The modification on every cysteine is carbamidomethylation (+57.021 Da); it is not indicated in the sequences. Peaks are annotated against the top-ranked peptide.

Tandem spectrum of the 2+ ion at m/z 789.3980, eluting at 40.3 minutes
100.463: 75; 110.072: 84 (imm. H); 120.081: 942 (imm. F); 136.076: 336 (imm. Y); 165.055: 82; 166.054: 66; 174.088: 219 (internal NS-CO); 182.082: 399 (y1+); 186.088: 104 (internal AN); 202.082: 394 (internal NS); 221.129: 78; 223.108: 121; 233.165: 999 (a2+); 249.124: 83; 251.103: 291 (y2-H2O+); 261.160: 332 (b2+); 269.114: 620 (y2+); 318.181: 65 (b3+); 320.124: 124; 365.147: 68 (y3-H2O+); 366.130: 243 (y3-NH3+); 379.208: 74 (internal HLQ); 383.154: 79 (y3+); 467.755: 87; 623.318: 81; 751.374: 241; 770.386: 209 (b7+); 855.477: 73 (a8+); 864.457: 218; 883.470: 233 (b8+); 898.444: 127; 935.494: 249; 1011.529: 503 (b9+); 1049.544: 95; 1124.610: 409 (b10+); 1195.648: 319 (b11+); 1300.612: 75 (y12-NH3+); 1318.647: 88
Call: LFGSVEHLQLANSY - near certain
Precursor mass error: -4.5 ppm
Backbone bonds with an ion: 9 of 13
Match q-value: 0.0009
Species: Mus musculus
Observed mass: 1576.781 Da
Order taken from the database: L1-F2, S4-H7

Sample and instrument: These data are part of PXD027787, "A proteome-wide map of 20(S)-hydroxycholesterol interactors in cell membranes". Source species: Mus musculus. Conditions of this sample: strain: NIH3T3; material: cell lysate; extract: biotinylated 20(S)-hydroxycholesterol probe pulldown. Digest: trypsin. Fragmented by HCD.